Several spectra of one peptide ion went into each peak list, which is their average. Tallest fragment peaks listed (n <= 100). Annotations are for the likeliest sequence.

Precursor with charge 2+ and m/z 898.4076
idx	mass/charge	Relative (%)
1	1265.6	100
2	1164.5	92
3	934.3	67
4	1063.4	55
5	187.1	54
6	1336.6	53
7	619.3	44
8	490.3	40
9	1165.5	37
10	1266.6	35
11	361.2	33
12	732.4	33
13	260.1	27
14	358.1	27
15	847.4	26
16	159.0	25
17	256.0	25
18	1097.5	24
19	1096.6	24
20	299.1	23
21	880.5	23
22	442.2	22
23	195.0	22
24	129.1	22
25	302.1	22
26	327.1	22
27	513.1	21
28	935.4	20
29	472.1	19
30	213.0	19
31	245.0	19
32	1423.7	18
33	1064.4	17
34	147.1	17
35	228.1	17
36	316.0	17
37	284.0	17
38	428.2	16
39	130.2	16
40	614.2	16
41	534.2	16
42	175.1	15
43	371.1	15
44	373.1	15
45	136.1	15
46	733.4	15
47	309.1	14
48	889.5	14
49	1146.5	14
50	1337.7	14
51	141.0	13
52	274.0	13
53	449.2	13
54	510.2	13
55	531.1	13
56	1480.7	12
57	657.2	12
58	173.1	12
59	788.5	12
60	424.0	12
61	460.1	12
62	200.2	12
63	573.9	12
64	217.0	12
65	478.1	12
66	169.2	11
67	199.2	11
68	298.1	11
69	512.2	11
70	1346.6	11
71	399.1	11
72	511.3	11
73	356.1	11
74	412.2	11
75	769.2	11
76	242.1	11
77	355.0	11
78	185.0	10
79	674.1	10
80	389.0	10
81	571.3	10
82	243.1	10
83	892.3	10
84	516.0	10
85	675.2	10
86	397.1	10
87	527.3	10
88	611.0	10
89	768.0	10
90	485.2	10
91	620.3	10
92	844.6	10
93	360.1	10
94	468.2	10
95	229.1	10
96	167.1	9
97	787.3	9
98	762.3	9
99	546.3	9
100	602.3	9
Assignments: [(147.1, "y1"), (260.1, "y2"), (361.2, "y3"), (490.3, "y4"), (619.3, "y5"), (732.4, "y6"), (847.4, "y7"), (934.3, "y8"), (1063.4, "y9"), (1164.5, "y10"), (1265.6, "y11"), (1336.6, "y12"), (1423.7, "y13"), (1480.7, "y14"), (187.1, "b2"), (316.0, "b3"), (373.1, "b4"), (460.1, "b5"), (531.1, "b6"), (129.1, "y1-H2O"), (298.1, "b3-H2O"), (355.0, "b4-H2O"), (442.2, "b5-H2O"), (513.1, "b6-H2O"), (614.2, "b7-H2O"), (159.0, "a2"), (889.5, "parent-H2O++"), (620.3, "y5 13C"), (733.4, "y6 13C"), (935.4, "y8 13C"), (1165.5, "y10 13C"), (1266.6, "y11 13C"), (1337.7, "y12 13C")]
Candidates:
1) ADEGSATTESDIEETLK - 99%
Modified residues: none
Explained intensity: 52%
Stretches of unproven order: A1-D2

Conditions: The sample analysed here came from Zea mays. Fragmentation was carried out by HCD. Fragments were measured at unit resolution, so match them within 0.5 m/z.